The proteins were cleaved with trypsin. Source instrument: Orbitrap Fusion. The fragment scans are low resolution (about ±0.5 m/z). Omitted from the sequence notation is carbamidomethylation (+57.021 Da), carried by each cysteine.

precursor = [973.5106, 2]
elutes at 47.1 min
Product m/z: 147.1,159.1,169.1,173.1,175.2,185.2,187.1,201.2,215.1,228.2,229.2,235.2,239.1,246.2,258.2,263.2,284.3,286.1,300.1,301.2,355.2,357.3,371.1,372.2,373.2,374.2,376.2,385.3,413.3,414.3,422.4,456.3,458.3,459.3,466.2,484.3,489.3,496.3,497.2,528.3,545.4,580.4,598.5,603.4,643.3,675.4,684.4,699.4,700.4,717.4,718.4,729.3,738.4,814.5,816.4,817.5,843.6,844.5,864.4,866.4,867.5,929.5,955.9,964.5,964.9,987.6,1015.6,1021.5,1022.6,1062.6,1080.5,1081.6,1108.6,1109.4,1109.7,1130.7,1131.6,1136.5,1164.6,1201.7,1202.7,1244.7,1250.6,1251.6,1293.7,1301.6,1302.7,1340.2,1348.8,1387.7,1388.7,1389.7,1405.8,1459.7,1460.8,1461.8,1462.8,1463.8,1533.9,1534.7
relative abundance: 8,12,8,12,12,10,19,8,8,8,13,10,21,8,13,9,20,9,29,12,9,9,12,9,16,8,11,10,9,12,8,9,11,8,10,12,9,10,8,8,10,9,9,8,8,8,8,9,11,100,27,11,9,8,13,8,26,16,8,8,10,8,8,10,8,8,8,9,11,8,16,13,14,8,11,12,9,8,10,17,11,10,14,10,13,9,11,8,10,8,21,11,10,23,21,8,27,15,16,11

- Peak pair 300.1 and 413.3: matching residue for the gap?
  Delta = 113.2; match: leucine or isoleucine (L/I) (residue mass 113.1).

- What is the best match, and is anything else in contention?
  1) GELIAGGFASNIVPMLNDK (prob. 99%)

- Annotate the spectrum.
  y1 = 147.1 | a2 = 159.1 | b2-H2O = 169.1 | b2 = 187.1 | b3 = 300.1 | y3 = 376.2 | a4 = 385.3 | b4 = 413.3 | a5 = 456.3 | b5 = 484.3 | y4 = 489.3 | b7-H2O = 580.4 | b7 = 598.5 | y6-H2O = 699.4 | y6 = 717.4 | y6 13C = 718.4 | y7 or b9 = 816.4 | y8 = 929.5 | precursor-H2O²⁺ = 964.5 | y10 = 1130.7 | y10 13C = 1131.6 | y11 = 1201.7 | y11 13C = 1202.7 | y12 = 1348.8 | y13-NH3 = 1388.7 | y13-NH3 13C = 1389.7 | y13 = 1405.8 | y14 = 1462.8 | y14 13C = 1463.8 | y15 = 1533.9 | y15 13C = 1534.7

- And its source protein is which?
  Roadblock/LC7 family protein (Nmar_0370, A9A567), residues 33 to 51.

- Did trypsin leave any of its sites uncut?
  Missed cleavages: none.

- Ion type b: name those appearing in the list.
  b2, b3, b4, b5 and b7.